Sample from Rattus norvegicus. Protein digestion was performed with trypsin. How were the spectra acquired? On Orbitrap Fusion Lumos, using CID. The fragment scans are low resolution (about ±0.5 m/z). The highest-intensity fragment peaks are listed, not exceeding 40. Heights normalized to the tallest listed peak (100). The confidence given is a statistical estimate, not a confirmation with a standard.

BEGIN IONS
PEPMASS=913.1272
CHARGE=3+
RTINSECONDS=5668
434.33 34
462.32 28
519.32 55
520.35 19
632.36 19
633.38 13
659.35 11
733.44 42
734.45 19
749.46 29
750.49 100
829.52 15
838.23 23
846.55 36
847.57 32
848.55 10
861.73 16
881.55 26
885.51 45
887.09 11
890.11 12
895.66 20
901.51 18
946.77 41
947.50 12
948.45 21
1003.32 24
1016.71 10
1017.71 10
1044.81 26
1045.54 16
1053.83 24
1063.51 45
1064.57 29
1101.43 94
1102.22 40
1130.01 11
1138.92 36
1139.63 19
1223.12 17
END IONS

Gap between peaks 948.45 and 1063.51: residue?
A residue mass of 115.03, that of aspartate (D), matches the observed gap of 115.06.

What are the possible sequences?
[+304.2071]-EPQSTTDPTEEDSGILTLGSVTR
Assignment confidence: confident

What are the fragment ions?
462.32 y4, 519.32 y5, 632.36 y6, 733.44 y7, 846.55 y8, 1016.71 y10, 838.23 y16^2, 895.66 y17^2, 434.33 b1, 659.35 b3, 948.45 b6, 1063.51 b7, 861.73 b13^2, 890.11 b14^2, 946.77 b15^2, 1003.32 b16^2, 1053.83 b17^2, 1138.92 b19^2, 1045.54 b7-18, 829.52 b5-18 or y8-17, 520.35 y5 M+1, 734.45 y7 M+1, 1064.57 b7 M+1

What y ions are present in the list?
y4, y5, y6, y7, y8, y10, y16 and y17.